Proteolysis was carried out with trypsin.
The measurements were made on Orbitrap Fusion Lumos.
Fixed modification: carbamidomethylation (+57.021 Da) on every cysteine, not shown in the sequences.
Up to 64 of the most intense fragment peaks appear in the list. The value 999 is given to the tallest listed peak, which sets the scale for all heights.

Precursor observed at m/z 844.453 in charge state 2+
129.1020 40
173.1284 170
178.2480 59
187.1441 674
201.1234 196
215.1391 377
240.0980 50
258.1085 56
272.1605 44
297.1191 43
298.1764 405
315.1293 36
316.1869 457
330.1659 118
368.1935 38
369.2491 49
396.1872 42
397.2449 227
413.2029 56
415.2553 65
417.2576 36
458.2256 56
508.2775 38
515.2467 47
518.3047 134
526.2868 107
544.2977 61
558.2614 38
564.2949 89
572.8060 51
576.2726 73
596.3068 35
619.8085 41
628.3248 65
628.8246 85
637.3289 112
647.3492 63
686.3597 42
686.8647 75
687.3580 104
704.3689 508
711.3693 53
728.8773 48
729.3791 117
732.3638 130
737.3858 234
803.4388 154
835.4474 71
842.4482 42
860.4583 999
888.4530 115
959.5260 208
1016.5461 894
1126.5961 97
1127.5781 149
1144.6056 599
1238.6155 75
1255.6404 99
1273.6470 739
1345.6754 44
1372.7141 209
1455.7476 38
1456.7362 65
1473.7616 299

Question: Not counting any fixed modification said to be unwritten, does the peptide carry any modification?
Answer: No reportable modification.

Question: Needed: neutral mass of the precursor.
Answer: It is 1686.891 Da, since (m/z − 1.00728) × 2 gives that value.

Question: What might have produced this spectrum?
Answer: TITVEQGVGVGETNRK
Certainty: near certain, 99%

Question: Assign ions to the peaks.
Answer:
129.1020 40 y1-H2O
173.1284 170 TV-CO internal
178.2480 59 unassigned
187.1441 674 a2
201.1234 196 TV internal
215.1391 377 b2
240.0980 50 EQ-H2O internal
258.1085 56 EQ internal
272.1605 44 unassigned
297.1191 43 EQG-H2O internal
298.1764 405 b3-H2O
315.1293 36 EQG internal
316.1869 457 b3
330.1659 118 TVE internal
368.1935 38 unassigned
369.2491 49 unassigned
396.1872 42 unassigned
397.2449 227 b4-H2O
413.2029 56 unassigned
415.2553 65 b4
417.2576 36 y3
458.2256 56 TVEQ internal
508.2775 38 unassigned
515.2467 47 unassigned
518.3047 134 y4
526.2868 107 b5-H2O
544.2977 61 b5
558.2614 38 unassigned
564.2949 89 y11-NH3^2+
572.8060 51 y11^2+
576.2726 73 unassigned
596.3068 35 unassigned
619.8085 41 unassigned
628.3248 65 y12-H2O^2+
628.8246 85 y12-H2O^2+ isotope
637.3289 112 y12^2+
647.3492 63 y5
686.3597 42 y6-H2O
686.8647 75 y13^2+
687.3580 104 unassigned
704.3689 508 y6
711.3693 53 b7-H2O
728.8773 48 y14-NH3^2+
729.3791 117 b7
732.3638 130 unassigned
737.3858 234 y14^2+
803.4388 154 y7
835.4474 71 precursor-H2O^2+
842.4482 42 y8-H2O
860.4583 999 y8
888.4530 115 unassigned
959.5260 208 y9
1016.5461 894 y10
1126.5961 97 y11-H2O
1127.5781 149 y11-NH3
1144.6056 599 y11
1238.6155 75 unassigned
1255.6404 99 y12-H2O
1273.6470 739 y12
1345.6754 44 unassigned
1372.7141 209 y13
1455.7476 38 y14-H2O
1456.7362 65 y14-NH3
1473.7616 299 y14

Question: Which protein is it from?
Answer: Hemin-binding protein (PIOMA14_I_1548, A0A0S3UKL2), residues 261 to 276; the same sequence is also encoded elsewhere (other genes: 11).

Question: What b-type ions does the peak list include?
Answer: b2, b3, b4, b5 and b7.